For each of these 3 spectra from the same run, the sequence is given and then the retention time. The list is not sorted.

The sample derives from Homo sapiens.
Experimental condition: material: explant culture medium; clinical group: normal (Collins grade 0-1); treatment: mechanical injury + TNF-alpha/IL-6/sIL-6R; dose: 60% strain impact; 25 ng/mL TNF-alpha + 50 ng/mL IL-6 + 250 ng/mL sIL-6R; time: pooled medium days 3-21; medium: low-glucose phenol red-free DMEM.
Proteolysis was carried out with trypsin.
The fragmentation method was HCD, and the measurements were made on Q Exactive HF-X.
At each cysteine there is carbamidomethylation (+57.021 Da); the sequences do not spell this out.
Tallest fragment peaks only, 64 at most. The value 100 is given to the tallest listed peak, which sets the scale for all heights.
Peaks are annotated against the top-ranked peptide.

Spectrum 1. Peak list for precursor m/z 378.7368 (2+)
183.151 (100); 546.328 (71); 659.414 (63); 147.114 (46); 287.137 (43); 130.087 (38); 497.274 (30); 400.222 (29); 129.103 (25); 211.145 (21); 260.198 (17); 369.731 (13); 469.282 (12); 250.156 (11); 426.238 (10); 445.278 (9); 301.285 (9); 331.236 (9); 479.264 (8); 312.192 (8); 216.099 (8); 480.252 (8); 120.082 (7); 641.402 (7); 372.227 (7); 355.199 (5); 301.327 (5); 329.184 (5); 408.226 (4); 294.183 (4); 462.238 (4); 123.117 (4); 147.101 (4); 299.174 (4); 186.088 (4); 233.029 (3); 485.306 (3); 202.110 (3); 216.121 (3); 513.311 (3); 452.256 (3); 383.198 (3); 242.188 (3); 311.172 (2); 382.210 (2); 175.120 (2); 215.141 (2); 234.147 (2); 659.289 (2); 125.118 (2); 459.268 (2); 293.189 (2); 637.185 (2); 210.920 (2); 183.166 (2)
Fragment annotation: 129.103 (y1-H2O), 130.087 (y1-NH3), 147.114 (y1), 183.151 (a2), 186.088 (int. NA), 211.145 (b2), 215.141 (int. LT), 216.099 (int. TN), 242.188 (y2-H2O), 260.198 (y2), 287.137 (int. TNA), 294.183 (b3-H2O), 299.174 (int. NAI), 311.172 (int. LTN-H2O), 312.192 (b3), 329.184 (int. LTN), 331.236 (y3), 369.731 (prec-H2O++), 400.222 (int. LTNA), 408.226 (b4-H2O), 426.238 (b4), 445.278 (y4), 469.282 (a5), 479.264 (b5-H2O), 480.252 (b5-NH3), 497.274 (b5), 546.328 (y5), 641.402 (y6-H2O), 659.414 (y6)
Rank 1: PLTNAIK [confident]
RT: 26.5 min

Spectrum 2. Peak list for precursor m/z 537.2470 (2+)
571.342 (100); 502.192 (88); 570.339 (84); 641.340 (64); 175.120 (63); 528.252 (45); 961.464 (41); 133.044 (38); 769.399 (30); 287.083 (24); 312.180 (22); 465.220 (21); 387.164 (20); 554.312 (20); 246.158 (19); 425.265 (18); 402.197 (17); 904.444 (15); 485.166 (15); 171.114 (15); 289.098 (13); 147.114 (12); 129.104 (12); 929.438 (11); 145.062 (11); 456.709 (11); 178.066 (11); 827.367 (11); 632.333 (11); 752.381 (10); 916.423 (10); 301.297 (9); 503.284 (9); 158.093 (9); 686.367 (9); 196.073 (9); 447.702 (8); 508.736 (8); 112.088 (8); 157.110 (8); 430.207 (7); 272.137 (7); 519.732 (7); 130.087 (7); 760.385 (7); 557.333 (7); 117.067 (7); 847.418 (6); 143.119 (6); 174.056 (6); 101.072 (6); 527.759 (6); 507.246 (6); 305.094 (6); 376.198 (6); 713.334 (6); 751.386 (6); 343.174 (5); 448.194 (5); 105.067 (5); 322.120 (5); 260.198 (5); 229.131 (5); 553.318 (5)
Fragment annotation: 101.072 (imm. Q), 112.088 (imm. R-NH3), 117.067 (a2), 133.044 (imm. C(cam)), 145.062 (b2), 157.110 (y1-H2O), 158.093 (y1-NH3), 175.120 (y1), 287.083 (b3-H2O), 305.094 (b3), 312.180 (y2), 376.198 (y6-H2O++), 425.265 (y3), 456.709 (y7-NH3++), 465.220 (y7++), 508.736 (y8++), 554.312 (y4), 641.340 (y5), 751.386 (y6-H2O), 752.381 (y6-NH3), 769.399 (y6), 929.438 (y7)
Rank 1: GSCQSELHR [confident]
RT: 13.7 min

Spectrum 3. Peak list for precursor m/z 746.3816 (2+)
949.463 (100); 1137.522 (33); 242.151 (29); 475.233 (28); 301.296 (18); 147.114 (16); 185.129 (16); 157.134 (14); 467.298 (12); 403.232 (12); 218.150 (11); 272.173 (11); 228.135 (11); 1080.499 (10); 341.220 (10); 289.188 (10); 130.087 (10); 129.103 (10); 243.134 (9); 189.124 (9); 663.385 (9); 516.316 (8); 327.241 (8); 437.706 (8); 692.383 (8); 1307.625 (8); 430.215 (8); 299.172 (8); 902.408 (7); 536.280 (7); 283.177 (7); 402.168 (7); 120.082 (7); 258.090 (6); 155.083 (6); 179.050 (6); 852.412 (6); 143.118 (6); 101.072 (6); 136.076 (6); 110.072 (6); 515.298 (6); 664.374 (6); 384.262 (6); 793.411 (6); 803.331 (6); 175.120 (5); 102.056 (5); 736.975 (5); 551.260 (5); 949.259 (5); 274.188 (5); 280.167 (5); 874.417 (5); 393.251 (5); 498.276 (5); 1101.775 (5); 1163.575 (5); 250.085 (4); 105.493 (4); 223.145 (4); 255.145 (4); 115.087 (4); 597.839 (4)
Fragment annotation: 136.076 (imm. Y), 157.134 (a2), 175.120 (y1), 185.129 (b2), 228.135 (int. GLG), 242.151 (b3), 255.145 (y2-NH3), 258.090 (int. PC), 272.173 (y2), 341.220 (int. LGLG), 475.233 (y8++), 536.280 (y4), 692.383 (y6), 852.412 (y7), 949.463 (y8), 1080.499 (y9), 1137.522 (y10), 1307.625 (y12)
Rank 1: ALGLGMPCGVYTPR [confident]
RT: 35.4 min